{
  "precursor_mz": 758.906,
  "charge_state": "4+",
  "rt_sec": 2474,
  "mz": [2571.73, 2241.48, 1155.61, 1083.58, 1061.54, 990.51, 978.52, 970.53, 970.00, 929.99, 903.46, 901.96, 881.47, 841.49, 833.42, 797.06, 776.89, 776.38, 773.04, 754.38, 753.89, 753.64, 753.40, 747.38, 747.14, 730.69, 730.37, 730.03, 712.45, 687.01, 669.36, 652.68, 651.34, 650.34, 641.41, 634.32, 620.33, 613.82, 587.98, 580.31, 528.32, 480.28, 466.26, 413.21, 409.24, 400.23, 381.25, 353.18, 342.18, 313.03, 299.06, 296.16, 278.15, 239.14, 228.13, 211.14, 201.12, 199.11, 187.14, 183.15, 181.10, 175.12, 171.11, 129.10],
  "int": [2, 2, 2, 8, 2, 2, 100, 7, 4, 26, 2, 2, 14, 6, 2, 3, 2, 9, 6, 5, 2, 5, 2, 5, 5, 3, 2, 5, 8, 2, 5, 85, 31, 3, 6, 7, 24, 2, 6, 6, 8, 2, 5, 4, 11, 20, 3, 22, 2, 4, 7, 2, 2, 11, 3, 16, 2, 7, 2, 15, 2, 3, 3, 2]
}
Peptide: (ac)-TLNLNAPTPIPPPITSHAGQEEALKPQR (0.99)
Share of listed intensity explained: 82%; Backbone bonds with an ion: 14 of 27; From protein: Uncharacterized protein C8orf74 (C8orf74, Q6P047); Position in protein: 256-283; Observed mass: 3031.595 Da; Residues the ladder does not order: T1-A6, P7-T8, P9-I10, P13-H17, G19-Q20, P26-Q27
Marked peaks:
171.11 → internal PT-CO
175.12 → y1
181.10 → internal PT-H2O
183.15 → internal PI-CO
199.11 → internal PT
211.14 → internal PI
228.13 → internal LN
239.14 → b2-H2O
278.15 → internal PTP-H2O
296.16 → internal PTP
342.18 → internal NLN
353.18 → b3-H2O
400.23 → y3
409.24 → internal PTPI
413.21 → internal NLNA
466.26 → b4-H2O
528.32 → y4
580.31 → b5-H2O
587.98 → y16³⁺
613.82 → y11²⁺
620.33 → y17³⁺
641.41 → y5
651.34 → b6-H2O
652.68 → y18³⁺
669.36 → b6
712.45 → y6
841.49 → y7
881.47 → y16²⁺
929.99 → y17²⁺
970.00 → y18-NH3²⁺
970.53 → y8
978.52 → y18²⁺
1083.58 → y20²⁺
1155.61 → y10

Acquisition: Sample origin: Homo sapiens. Digest: trypsin. Fragmented by HCD.